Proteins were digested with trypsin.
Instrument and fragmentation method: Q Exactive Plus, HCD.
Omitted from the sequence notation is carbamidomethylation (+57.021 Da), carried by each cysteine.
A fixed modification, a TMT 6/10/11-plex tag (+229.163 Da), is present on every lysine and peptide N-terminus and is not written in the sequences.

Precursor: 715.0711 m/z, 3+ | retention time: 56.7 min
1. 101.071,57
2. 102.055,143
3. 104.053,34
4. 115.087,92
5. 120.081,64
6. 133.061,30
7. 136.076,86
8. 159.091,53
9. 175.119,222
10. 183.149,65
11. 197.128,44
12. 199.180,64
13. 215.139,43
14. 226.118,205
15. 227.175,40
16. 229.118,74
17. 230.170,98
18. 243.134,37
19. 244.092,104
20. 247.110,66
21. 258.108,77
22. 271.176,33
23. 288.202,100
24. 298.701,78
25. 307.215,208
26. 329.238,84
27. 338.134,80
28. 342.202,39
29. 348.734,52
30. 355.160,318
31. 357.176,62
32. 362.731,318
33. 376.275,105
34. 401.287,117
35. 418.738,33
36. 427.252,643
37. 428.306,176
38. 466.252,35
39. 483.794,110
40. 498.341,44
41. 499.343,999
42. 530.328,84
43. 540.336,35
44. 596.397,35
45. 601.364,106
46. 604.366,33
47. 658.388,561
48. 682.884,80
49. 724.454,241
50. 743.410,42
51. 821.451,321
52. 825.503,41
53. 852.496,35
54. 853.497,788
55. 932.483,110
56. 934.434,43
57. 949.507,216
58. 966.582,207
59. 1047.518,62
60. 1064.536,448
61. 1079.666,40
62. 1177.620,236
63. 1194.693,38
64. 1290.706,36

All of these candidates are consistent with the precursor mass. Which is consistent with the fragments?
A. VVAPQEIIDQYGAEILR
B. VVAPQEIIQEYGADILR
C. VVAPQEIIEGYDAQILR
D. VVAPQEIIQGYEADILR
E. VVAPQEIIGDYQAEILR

A - VVAPQEIIDQYGAEILR. How many b and y ions match? 20 for A, 14 for B, 14 for C, 14 for D and 16 for E.

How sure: very high, 99%
Marked peaks:
  101.07 Imm-Q
  102.06 Imm-E
  136.08 Imm-Y
  175.12 y1+
  199.18 internal II-CO
  215.14 internal EI-CO
  226.12 internal PQ
  227.18 internal II
  229.12 internal ID
  230.17 tag ion
  243.13 internal EI
  244.09 internal DQ
  258.11 internal QE
  271.18 y2-NH3+
  288.20 y2+
  329.24 b1+
  342.20 internal IID
  355.16 internal PQE
  357.18 internal IDQ
  401.29 y3+
  427.25 internal AEIL
  428.31 b2+
  466.25 y8-H2O++
  499.34 b3+
  530.33 y4+
  596.40 b4+
  601.36 y5+
  658.39 y6+
  724.45 b5+
  821.45 y7+
  825.50 a6+
  853.50 b6+
  932.48 y8-NH3+
  949.51 y8+
  966.58 b7+
  1047.52 y9-NH3+
  1064.54 y9+
  1079.67 b8+
  1177.62 y10+
  1194.69 b9+
  1290.71 y11+